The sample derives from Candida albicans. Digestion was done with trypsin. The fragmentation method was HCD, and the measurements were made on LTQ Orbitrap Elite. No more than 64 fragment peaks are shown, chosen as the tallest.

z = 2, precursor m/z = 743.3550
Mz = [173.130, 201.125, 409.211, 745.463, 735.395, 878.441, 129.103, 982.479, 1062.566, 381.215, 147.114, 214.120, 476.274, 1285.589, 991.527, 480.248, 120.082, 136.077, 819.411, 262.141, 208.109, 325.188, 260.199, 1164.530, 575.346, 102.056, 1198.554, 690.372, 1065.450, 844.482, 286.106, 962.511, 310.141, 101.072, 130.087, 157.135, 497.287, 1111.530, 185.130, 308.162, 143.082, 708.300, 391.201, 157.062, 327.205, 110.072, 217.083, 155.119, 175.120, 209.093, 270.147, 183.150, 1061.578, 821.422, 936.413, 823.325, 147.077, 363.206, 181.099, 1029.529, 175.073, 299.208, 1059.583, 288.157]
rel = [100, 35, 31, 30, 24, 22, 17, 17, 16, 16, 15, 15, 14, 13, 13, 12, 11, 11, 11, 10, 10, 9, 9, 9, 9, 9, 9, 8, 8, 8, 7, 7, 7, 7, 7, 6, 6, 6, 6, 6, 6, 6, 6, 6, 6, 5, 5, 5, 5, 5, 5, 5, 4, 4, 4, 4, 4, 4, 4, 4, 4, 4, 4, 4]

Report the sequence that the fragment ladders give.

Neutral precursor mass: 1484.695 Da, from m/z 743.3550 at charge 2+.

y series read C-terminus first; origin at water plus a proton (19.018):
y1 147.114: +128.096 = K
y2 260.199: +113.085 = L/I
y4 476.274: +216.075 = a mass that would fit D + T, or E + S
y5 575.346: +99.072 = V
y6 690.372: +115.026 = D
y7 819.411: +129.039 = E
y8 982.479: +163.068 = Y
y9 1111.530: +129.051 = E
y10 1198.554: +87.024 = S
y11 1285.589: +87.035 = S
Intact peptide (MH+) less the final y ion: 200.11 = a mass that would fit L/I + S, or T + V

b fragments, read from the N-terminus, starting with one proton (1.007):
b2 201.125: +200.118 = a mass that would fit L/I + S, or T + V
b3 288.157: +87.032 = S

The steps fix {200.118}SSEYEDV{216.075}LK, where a mass stands for residues that they leave open. L stands for leucine or isoleucine, which have the same mass.

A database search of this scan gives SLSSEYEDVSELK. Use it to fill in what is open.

The gap of 200.118 is SL, calculated 200.116.
The gap of 216.075 is SE, calculated 216.075.
Whole peptide: calculated 1484.688 Da, measured 1484.695.

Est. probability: 99%
Marked peaks:
ion	m/z
imm. E	102.056
y1-18	129.103
y1-17	130.087
imm. Y	136.077
y1	147.114
a2	173.130
b2	201.125
y2	260.199
b3-18	270.147
b3	288.157
y4	476.274
y5	575.346
y6	690.372
y7	819.411
y8	982.479
y9	1111.530
y10	1198.554
y11	1285.589